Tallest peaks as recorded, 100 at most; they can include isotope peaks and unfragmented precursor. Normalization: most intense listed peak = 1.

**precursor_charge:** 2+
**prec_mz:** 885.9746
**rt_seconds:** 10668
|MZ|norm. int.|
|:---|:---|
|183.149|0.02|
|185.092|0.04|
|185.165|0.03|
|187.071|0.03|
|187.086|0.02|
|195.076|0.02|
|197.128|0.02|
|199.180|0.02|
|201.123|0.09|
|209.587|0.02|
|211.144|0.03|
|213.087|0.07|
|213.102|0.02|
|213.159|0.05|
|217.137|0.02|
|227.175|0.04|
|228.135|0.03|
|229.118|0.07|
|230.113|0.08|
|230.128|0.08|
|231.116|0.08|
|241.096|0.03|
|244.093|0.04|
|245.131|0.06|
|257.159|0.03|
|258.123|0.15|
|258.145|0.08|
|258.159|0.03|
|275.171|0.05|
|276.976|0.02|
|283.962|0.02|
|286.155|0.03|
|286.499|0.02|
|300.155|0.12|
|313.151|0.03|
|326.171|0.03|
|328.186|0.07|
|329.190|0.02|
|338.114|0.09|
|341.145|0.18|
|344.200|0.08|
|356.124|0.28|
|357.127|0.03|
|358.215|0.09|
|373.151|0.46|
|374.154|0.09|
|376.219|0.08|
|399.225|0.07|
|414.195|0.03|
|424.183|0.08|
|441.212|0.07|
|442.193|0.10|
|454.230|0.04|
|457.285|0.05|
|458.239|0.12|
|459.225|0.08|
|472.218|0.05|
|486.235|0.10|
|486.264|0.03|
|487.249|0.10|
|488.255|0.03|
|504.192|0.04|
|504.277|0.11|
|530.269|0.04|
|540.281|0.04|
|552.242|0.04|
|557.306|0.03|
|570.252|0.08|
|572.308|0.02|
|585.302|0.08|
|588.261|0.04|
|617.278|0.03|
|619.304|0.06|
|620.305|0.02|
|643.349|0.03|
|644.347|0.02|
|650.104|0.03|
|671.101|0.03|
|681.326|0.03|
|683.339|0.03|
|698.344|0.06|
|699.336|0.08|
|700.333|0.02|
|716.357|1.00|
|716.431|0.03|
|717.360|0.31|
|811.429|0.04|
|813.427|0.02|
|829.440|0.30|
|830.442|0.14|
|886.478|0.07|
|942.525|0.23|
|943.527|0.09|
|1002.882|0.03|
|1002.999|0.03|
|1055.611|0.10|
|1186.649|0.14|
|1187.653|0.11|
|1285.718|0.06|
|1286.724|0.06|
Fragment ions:
  275.171 y2+
  376.219 y3+
  504.277 y4+
  619.304 y5+
  1186.649 y10+
  1285.718 y11+
  258.123 b2+
  373.151 b3+
  486.235 b4+
  585.302 b5+
  257.159 y2-H2O+
  258.145 y2-NH3+
  486.264 y4-H2O+
  487.249 y4-NH3+
  699.336 y6-NH3+
  230.128 a2+
  458.239 a4+
  557.306 a5+
  183.149 internal LP-CO
  185.092 internal PD-CO
  185.165 internal IV-CO
  187.071 internal AD
  199.180 internal IL-CO
  201.123 internal DI-CO
  211.144 internal LP
  213.087 internal PD
  213.159 internal IV
  217.137 internal MI-CO
  227.175 internal IL
  229.118 internal DI
  230.113 internal QT
  231.116 internal VM
  244.093 internal DQ
  245.131 internal MI
  300.155 internal ADI
  326.171 internal LPD
  328.186 internal DIV
  341.145 internal PDQ
  344.200 internal IVM
  358.215 internal MIL
  399.225 internal ADIV
  442.193 internal PDQT
  454.230 internal LPDQ
  457.285 internal IVMI
  459.225 internal DIVM
  570.252 internal PDQTQ
  329.190 internal DIV 13C
  374.154 b3+ 13C
  488.255 y4-NH3+ 13C
  620.305 y5+ 13C
  700.333 y6-NH3+ 13C
  1187.653 y10+ 13C
  1286.724 y11+ 13C
Proposed sequence: WADIVMILLPDQTQK (0.99)
Modified residues: none
Molecular formula: C81H131N19O23S
Monoisotopic mass: 1769.9386 Da
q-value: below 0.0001
Protein: Ketol-acid reductoisomerase (NADP(+)) (ilvC, Q8KER7)
Residues: 72-86
Observed mass: 1769.935 Da
Order not fixed by the main ion series: W1-A2, M6-P10, Q14-K15

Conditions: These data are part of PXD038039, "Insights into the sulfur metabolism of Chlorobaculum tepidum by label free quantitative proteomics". The sample material stems from Chlorobaculum tepidum TLS. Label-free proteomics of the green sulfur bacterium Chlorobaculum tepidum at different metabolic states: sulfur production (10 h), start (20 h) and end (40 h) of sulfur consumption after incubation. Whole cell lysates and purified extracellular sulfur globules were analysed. Peptides were generated by digestion with trypsin. Fragmentation used: HCD.